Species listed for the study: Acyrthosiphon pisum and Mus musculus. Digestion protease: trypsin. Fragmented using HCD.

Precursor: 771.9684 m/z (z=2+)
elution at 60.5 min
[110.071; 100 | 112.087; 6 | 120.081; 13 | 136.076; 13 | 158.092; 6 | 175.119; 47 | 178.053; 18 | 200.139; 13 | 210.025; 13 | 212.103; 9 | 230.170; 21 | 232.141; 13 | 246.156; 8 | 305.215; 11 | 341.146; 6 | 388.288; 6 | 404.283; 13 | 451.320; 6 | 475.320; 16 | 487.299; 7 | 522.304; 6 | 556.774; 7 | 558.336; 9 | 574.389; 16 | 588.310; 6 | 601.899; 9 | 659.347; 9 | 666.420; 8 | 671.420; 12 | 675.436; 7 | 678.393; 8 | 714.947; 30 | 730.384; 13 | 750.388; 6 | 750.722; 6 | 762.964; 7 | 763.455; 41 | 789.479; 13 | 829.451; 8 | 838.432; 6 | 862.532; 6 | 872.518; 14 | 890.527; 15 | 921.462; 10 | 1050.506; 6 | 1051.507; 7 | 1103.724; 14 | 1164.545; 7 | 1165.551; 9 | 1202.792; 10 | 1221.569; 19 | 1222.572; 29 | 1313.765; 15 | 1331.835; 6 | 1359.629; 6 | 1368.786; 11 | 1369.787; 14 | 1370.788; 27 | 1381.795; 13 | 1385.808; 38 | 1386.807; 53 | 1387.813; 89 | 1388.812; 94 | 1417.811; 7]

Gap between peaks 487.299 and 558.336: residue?
Peak-to-peak difference 71.037; matches alanine (A), residue mass 71.037.

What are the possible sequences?
NPEVK(+304.21)LAGLAAR (99%)

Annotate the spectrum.
175.119 = y_1 | 763.455 = precursor-NH3²⁺ | 714.947 = y_11²⁺ | 1103.724 = y_8 | 872.518 = b_5 | 671.420 = y_7 | 305.215 = intact tag | 1202.792 = y_9 | 601.899 = y_9²⁺ | 558.336 = y_6 | 212.103 = b_2 | 666.420 = y_10²⁺ | 246.156 = y_2 | 762.964 = precursor-H2O²⁺ | 487.299 = y_5 | 158.092 = y_1-NH3 | 341.146 = b_3 | 1331.835 = y_10 | 112.087 = imm. R-NH3

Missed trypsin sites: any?
Yes; the enzyme missed 1, after K5.

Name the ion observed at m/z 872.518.
m/z 872.518 represents b_5, namely the first 5 residues (NPEVK), charge 1+.

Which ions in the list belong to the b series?
b2, b3 and b5.